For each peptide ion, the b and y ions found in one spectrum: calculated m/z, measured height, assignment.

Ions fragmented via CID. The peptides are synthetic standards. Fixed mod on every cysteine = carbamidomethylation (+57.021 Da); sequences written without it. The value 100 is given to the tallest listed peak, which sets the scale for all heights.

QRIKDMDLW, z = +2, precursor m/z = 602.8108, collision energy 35
205.097 22 y1
285.167 14 b2
318.181 34 y2
321.190 2 b5^2+
386.710 13 b6^2+
398.251 15 b3
404.189 2 y6^2+
433.208 2 y3
444.224 31 b7^2+
500.766 100 b8^2+
526.346 31 b4
538.781 3 y8^2+
564.249 18 y4
641.373 46 b5
679.276 2 y5
772.413 19 b6
807.371 5 y6
887.440 46 b7
920.455 7 y7
1000.524 26 b8
1076.556 1 y8

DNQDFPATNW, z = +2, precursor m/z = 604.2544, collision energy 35
205.097 5 y1
230.077 1 b2
319.140 2 y2
358.136 2 b3
420.188 3 y3
473.163 5 b4
491.225 3 y4
588.278 100 y5
620.231 82 b5
717.284 2 b6
735.346 5 y6
788.321 4 b7
850.373 2 y7
889.369 3 b8
978.432 1 y8
1003.412 14 b9
1092.474 1 y9

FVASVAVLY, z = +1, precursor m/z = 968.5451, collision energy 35
295.165 1 y2
318.181 3 b3
394.234 1 y3
405.213 1 b4
465.271 1 y4
504.282 4 b5
564.339 1 y5
575.319 19 b6
651.371 3 y6
674.387 44 b7
722.408 3 y7
787.471 100 b8
821.477 1 y8

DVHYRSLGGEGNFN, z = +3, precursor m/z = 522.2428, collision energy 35
215.103 1 b2
258.116 1 b4^2+
280.129 6 y2
336.167 1 b5^2+
352.162 1 b3
379.683 1 b6^2+
394.172 1 y3
436.225 1 b7^2+
451.194 1 y4
464.735 1 b8^2+
493.246 1 b9^2+
515.225 1 b4
557.767 9 b10^2+
580.236 1 y5
586.278 2 b11^2+
607.283 1 y11^2+
643.300 29 b12^2+
675.813 1 y12^2+
694.279 1 y7
716.834 100 b13^2+
871.442 1 b7
928.464 1 b8
1114.528 1 b10
1285.592 1 b12

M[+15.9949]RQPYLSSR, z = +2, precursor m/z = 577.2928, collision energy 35
175.119 19 y1
231.637 3 y4^2+
262.151 9 y2
265.131 2 b4^2+
304.144 23 b2
313.169 2 y5^2+
346.663 9 b5^2+
349.183 16 y3
403.205 5 b6^2+
432.202 98 b3
446.721 11 b7^2+
462.267 27 y4
490.237 17 b8^2+
503.775 29 y8^2+
529.255 44 b4
625.330 7 y5
692.318 24 b5
722.383 100 y6
805.403 30 b6
850.442 77 y7
892.435 15 b7
979.467 31 b8
1006.543 22 y8

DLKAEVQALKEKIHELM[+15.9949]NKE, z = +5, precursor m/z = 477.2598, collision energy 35
148.060 2 y1
179.110 1 b3^2+
195.603 1 y3^2+
229.118 10 b2
269.121 1 y4^2+
276.155 1 y2
279.150 4 b5^2+
306.145 8 y7^3+
325.663 2 y5^2+
328.684 6 b6^2+
357.213 2 b3
366.217 1 b10^3+
386.538 1 y9^3+
390.184 5 y6^2+
390.198 5 y3
392.714 12 b7^2+
409.231 1 b11^3+
428.232 57 b8^2+
428.250 57 b4
489.624 2 b13^3+
515.255 7 y8^2+
533.624 4 y13^3+
535.310 100 b14^3+
537.234 11 y4
557.293 58 b5
578.325 11 b15^3+
579.303 8 y9^2+
609.333 24 y15^3+
613.343 1 b11^2+
616.019 4 b16^3+
643.824 7 y10^2+
650.318 3 y5
652.347 6 y16^3+
656.361 20 b6
665.031 6 b17^3+
676.026 9 y17^3+
703.045 3 b18^3+
707.872 6 y11^2+
718.724 2 y18^3+
733.932 1 b13^2+
745.744 1 b19^3+
756.419 1 y19^3+
764.414 2 y12^2+
779.360 1 y6
784.420 2 b7
799.932 1 y13^2+
802.462 1 b14^2+
855.457 1 b8
863.961 1 y14^2+
913.496 1 y15^2+
916.419 1 y7
968.541 1 b9
1013.536 1 y17^2+
1029.503 1 y8
1077.583 1 y18^2+

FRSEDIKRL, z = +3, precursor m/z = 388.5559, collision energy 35
132.102 1 y1
208.653 5 y3^2+
260.629 1 b4^2+
265.195 100 y4^2+
288.203 4 y2
304.177 1 b2
318.143 1 b5^2+
322.708 3 y5^2+
374.685 1 b6^2+
391.209 1 b3
416.298 17 y3
430.745 1 y7^2+
508.796 1 y8^2+
516.783 1 b8^2+
520.251 2 b4
529.382 1 y4
635.278 41 b5
644.409 1 y5
748.362 1 b6
773.452 1 y6
860.484 1 y7
876.457 1 b7

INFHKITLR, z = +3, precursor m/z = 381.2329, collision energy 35
144.605 1 y2^2+
175.119 2 y1
195.129 1 y3^2+
228.134 11 b2
251.671 3 y4^2+
288.203 4 y2
315.719 10 y5^2+
320.682 3 b5^2+
375.203 19 b3
377.224 1 b6^2+
384.248 4 y6^2+
389.251 14 y3
427.748 2 b7^2+
457.782 93 y7^2+
484.290 4 b8^2+
502.335 16 y4
512.262 4 b4
514.804 100 y8^2+
630.430 7 y5
640.357 3 b5
753.441 1 b6
767.489 2 y6
854.488 1 b7
914.557 1 y7

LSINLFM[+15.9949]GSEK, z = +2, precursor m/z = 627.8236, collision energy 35
201.123 4 b2
276.155 3 y2
284.126 1 y5^2+
314.207 3 b3
363.187 5 y3
420.209 21 y4
428.250 14 b4
471.223 3 y8^2+
527.766 71 y9^2+
541.334 18 b5
567.244 25 y5
571.282 8 y10^2+
688.403 5 b6
714.313 100 y6
827.397 35 y7
835.438 7 b7
892.460 3 b8
941.440 68 y8
979.492 3 b9
1054.524 23 y9
1108.534 6 b10
1141.556 8 y10